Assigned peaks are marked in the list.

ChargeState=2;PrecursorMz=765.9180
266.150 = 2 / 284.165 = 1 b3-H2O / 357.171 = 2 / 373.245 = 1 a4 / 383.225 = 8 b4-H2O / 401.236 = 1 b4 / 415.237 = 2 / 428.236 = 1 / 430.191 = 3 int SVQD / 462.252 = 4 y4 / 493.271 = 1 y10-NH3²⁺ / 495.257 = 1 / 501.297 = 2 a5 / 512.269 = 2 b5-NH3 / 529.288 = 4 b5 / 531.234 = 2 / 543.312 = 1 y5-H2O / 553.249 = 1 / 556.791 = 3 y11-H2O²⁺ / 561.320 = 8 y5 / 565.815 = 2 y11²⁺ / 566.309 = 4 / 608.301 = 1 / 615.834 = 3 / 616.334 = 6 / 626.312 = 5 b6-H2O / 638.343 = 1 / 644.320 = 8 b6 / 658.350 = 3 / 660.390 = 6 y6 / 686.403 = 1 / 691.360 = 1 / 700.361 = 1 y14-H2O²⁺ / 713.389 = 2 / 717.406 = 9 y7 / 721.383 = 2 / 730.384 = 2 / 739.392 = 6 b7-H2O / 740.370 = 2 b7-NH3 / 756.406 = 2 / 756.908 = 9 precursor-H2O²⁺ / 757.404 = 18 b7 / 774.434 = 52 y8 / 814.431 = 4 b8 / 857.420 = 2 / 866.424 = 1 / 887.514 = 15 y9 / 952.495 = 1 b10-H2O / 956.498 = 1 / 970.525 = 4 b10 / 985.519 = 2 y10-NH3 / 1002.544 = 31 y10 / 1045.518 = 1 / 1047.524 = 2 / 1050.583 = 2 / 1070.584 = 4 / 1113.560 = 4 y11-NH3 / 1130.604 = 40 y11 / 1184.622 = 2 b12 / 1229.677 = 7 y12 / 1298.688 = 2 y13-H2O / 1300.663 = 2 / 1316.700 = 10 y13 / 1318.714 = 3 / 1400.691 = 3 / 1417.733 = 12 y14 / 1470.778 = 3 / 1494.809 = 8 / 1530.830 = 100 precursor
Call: ITSVQDLGGVVDVTK (very high, 99%)
PTMs: none
Chemical formula: C66H115N17O24
Calculated monoisotopic mass: 1529.8301 Da
Matched intensity: 85%
Bonds covered: 12 of 14
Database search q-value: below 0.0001
From protein: ATP synthase subunit 4 (PDIGIT_LOCUS2311, A0A9W4U6J1)
Position in protein: 143-157
Observed mass: 1529.821 Da

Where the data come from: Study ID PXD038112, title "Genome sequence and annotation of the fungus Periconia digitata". organism=Periconia digitata. The sample: strain: Y3 (CNCM I-4278); material: mycelium. Peptides were produced with trypsin as the protease. MS instrument: timsTOF Pro.